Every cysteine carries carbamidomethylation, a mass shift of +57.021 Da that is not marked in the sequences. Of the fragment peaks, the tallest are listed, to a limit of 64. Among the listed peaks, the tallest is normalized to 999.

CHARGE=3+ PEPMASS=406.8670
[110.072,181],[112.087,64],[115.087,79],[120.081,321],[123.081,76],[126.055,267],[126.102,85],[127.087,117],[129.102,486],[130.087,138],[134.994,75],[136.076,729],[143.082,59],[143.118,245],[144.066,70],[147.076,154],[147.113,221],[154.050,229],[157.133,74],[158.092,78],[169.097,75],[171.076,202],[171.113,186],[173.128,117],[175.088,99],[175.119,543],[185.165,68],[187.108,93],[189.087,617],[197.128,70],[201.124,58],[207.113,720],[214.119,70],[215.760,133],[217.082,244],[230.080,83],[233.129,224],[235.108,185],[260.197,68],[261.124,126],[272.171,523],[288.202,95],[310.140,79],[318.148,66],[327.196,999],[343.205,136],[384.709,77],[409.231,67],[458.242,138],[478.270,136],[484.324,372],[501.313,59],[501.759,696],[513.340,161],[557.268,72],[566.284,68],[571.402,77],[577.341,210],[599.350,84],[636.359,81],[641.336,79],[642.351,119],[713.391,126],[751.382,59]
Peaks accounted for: 175.119 -> y(1)+ +R; 343.205 -> y(3)+ +PA; 327.196 -> y(6)++ +GPR; 384.709 -> y(7)++ +D; 458.242 -> y(8)++ +F; 501.759 -> y(9)++ +S; 566.284 -> y(10)++ +E; 217.082 -> b(2)+ +SE; 158.092 -> y(1)-NH3+; 636.359 -> y(6)-NH3+; 751.382 -> y(7)-NH3+; 189.087 -> a(2)+; 112.087 -> Imm-R-NH3; 120.081 -> Imm-F
Potential peptides:
* SESFDGPRPAR: 99%
Elemental formula: C51H79N17O18
Precursor mass error: +0.2 ppm
Explained intensity: 33%
Taxon: Brachypodium distachyon
Peptide ends: one end was not made by the enzyme

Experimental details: Sample from Brachypodium distachyon. Sample conditions: material: leaf; health: healthy; extract: co-immunoprecipitation eluate, in-gel trypsin digest. Proteolysis: trypsin. Instrument = Q Exactive HF; fragmentation = HCD.